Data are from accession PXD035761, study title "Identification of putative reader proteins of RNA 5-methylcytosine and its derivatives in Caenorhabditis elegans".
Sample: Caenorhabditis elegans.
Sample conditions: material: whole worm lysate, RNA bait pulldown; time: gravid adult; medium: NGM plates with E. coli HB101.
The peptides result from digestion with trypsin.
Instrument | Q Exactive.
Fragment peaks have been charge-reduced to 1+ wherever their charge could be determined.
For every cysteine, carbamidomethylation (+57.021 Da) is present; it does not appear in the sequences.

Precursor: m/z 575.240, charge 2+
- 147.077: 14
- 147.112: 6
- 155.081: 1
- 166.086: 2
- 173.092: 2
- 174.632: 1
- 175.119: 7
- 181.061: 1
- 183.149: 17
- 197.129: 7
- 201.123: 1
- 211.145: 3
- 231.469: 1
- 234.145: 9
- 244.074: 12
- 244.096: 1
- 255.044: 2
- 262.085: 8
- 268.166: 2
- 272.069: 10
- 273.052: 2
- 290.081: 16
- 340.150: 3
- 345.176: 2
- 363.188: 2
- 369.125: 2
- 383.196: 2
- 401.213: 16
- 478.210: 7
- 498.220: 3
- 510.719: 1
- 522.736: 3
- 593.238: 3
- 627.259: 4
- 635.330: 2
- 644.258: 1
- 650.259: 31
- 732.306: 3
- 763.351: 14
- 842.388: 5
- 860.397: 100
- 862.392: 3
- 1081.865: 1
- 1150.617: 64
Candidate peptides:
* ECPLGDDESK - very strong
PTMs: only the fixed ones | Monoisotopic mass: 1148.4656 Da | Explained intensity: 62% | Backbone bonds with an ion: 9 of 9 | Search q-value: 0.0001 | Observed mass: 1148.465 Da
Assigned peaks:
- 147.112: y1 +K
- 234.145: y2 +S
- 363.188: y3 +E
- 478.210: y4 +D
- 593.238: y5 +D
- 650.259: y6 +G
- 763.351: y7 +L
- 860.397: y8 +P
- 510.719: y9++ +C
- 290.081: b2 +EC
- 345.176: y3-H2O
- 842.388: y8-H2O
- 272.069: b2-H2O
- 369.125: b3-H2O
- 262.085: a2
- 183.149: int(PL-CO)
- 211.145: int(PL)
- 268.166: int(PLG)
- 498.220: int(PLGDD)
- 627.259: int(PLGDDE)